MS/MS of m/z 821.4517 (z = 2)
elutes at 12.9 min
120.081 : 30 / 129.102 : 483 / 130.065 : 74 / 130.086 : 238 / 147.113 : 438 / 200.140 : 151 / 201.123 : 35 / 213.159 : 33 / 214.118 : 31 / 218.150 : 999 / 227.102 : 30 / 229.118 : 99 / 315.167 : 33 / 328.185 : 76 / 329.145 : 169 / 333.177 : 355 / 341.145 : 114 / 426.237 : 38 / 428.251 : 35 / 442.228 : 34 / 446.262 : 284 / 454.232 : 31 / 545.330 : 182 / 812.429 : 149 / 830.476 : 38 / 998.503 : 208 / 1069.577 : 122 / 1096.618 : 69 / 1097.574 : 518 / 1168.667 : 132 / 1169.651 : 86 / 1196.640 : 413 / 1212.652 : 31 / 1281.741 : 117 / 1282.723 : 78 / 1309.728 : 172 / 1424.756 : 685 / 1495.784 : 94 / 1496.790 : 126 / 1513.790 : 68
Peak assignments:
147.11  y1
218.15  y2
333.18  y3
446.26  y4
545.33  y5
830.48  y7
214.12  b2
329.15  b3
442.23  b4
812.43  b7
998.50  b8
1097.57  b9
1196.64  b10
1309.73  b11
1424.76  b12
1495.78  b13
129.10  y1-H2O
130.09  y1-NH3
200.14  y2-H2O
201.12  y2-NH3
315.17  y3-H2O
428.25  y4-H2O
1069.58  a9
1281.74  a11
213.16  internal IV
229.12  internal DI
328.19  internal DIV
1282.72  a11 M+1
1496.79  b13 M+1
Interpretation: VNDIVRDWVVLDAK
Confidence: 99%
Chemical formula: C74H120N20O22 | Intensity explained: 90% | Cleavages seen: 10 of 13 | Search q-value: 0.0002 | Organism: Helicobacter pylori

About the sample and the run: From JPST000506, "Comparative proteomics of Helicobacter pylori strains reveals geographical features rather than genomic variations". Sample details: organism: Helicobacter pylori. Protein cleavage by trypsin.